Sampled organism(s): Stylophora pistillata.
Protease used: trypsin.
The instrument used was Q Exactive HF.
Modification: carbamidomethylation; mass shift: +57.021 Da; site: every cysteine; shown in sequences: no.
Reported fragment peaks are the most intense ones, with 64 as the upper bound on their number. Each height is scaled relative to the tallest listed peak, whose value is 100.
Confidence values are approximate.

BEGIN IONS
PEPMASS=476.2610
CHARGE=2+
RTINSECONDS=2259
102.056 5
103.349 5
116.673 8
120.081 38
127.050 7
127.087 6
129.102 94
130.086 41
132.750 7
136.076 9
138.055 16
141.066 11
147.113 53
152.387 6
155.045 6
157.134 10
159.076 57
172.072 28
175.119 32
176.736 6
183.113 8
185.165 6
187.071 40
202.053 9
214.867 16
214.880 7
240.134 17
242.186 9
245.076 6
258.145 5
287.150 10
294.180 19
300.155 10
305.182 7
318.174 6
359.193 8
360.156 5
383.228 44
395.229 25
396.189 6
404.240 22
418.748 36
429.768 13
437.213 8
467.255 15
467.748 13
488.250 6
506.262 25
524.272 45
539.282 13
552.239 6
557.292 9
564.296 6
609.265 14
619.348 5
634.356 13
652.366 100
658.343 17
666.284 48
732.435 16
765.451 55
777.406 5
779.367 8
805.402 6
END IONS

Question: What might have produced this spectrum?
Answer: DALKETFK
Probability: 0.99

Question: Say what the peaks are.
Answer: imm(E) (102.056) | imm(F) (120.081) | y1-18 (129.102) | y1-17 (130.086) | y1 (147.113) | a2 (159.076) | b2 (187.071) | int KE-18 (240.134) | int LK (242.186) | int KE (258.145) | y2 (294.180) | b3 (300.155) | y5-17^2 (318.174) | int KET (359.193) | y6^2 (383.228) | y3 (395.229) | y7^2 (418.748) | prec-18^2 (467.255) | prec-17^2 (467.748) | y4-18 (506.262) | y4 (524.272) | b5-18 (539.282) | b5 (557.292) | y5-18 (634.356) | y5 (652.366) | b6 (658.343) | y6 (765.451) | b7 (805.402)

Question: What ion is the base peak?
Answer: m/z 652.366, ion y5, the last 5 residues (KETFK), charge 1+.